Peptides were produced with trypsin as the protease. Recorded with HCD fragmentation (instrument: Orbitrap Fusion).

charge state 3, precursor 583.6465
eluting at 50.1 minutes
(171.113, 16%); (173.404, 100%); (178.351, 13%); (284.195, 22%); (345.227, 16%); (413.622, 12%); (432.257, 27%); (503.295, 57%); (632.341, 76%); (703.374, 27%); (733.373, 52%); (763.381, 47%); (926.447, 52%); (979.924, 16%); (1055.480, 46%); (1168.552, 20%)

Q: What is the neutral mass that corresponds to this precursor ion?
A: 1747.918 Da; that is (m/z − 1.00728) times 3.

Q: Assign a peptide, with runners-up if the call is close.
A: GLLPSILEYMEASGLR
Est. probability: 0.99

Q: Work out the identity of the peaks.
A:
m/z 171.11: b2+
m/z 284.20: b3+
m/z 345.23: y3+
m/z 432.26: y4+
m/z 503.30: y5+
m/z 632.34: y6+
m/z 733.37: y13++
m/z 763.38: y7+
m/z 926.45: y8+
m/z 1055.48: y9+
m/z 1168.55: y10+

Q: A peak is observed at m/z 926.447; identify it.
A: The peak at m/z 926.447 belongs to y8+, i.e. the last 8 residues (YMEASGLR), charge 1+.